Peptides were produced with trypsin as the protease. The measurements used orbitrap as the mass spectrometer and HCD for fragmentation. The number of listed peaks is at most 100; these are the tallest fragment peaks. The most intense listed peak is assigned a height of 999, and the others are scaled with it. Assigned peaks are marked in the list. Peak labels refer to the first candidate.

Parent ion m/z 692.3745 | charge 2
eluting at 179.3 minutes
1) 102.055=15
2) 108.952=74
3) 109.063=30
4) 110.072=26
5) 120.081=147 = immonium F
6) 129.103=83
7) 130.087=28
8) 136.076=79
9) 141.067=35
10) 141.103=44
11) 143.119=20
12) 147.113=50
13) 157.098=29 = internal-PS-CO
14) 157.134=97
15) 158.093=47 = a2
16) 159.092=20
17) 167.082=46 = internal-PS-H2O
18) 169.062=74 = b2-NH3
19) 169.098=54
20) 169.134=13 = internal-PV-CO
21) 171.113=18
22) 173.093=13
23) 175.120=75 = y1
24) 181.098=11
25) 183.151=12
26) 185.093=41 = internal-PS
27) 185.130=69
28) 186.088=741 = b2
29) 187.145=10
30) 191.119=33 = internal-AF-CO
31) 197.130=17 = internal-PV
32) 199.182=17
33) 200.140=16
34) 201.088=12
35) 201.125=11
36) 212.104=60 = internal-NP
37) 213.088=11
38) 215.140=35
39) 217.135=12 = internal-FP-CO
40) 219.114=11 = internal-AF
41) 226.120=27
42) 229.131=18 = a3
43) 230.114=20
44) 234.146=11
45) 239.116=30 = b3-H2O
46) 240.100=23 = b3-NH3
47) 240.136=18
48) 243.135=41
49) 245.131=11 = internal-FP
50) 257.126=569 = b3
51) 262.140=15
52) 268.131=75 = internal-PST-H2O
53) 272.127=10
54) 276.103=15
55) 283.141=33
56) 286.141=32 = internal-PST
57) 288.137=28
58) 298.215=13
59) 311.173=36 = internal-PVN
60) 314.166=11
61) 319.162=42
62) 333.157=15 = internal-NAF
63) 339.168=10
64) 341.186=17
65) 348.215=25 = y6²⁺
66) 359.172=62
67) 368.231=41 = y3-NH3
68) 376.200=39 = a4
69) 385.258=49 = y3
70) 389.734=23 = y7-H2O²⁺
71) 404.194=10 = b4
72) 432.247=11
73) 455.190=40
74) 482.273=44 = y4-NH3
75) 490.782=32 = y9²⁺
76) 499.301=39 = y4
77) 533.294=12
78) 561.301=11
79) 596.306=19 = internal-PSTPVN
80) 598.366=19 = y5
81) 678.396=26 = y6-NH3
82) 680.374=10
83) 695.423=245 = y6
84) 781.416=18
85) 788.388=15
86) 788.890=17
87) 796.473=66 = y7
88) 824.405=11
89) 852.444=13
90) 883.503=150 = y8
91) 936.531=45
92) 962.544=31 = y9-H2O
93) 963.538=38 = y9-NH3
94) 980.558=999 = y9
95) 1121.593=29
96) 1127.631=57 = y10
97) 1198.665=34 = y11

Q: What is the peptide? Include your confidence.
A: ANAFPSTPVNPLR (prob. 0.99)

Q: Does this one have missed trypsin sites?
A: It has none.